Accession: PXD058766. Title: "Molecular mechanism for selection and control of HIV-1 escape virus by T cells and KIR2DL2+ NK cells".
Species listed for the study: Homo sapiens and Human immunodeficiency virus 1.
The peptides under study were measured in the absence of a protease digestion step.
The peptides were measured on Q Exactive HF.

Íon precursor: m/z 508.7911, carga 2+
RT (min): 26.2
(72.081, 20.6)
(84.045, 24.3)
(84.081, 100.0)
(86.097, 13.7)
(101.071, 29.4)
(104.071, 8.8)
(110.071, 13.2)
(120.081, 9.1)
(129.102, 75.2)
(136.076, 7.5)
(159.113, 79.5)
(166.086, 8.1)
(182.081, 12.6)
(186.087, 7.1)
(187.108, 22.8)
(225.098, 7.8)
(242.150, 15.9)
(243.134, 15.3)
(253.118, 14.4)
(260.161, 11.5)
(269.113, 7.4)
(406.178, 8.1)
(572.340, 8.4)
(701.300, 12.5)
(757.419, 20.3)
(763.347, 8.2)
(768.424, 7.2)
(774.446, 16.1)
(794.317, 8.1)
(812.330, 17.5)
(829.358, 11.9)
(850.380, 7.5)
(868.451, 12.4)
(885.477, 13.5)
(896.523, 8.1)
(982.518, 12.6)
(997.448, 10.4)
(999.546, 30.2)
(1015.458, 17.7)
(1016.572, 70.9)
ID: KSKEVGQQL - fairly high
Modified residues: none
Theoretical neutral mass: 1015.5662 Da
Precursor error: +1.4 ppm
Bonds covered: 3 of 8
Precursor neutral mass: 1015.568 Da
Order not fixed by the main ion series: K1-V5, G6-Q7
Peaks accounted for:
  84.081 immonium K-NH3
  1016.572 p
  101.071 immonium Q
  84.045 immonium E-H2O
  72.081 immonium V
  757.419 b7
  242.150 y2-H2O
  243.134 y2-NH3
  86.097 immonium L/I
  885.477 b8
  868.451 b8-NH3
  260.161 y2
  572.340 b5
Probably co-isolated: SVQSHSHSF [z=2] - y1 166.086, b2 187.108, y2 253.118, y6 701.300, b7 763.347, y7 829.358, b8 850.380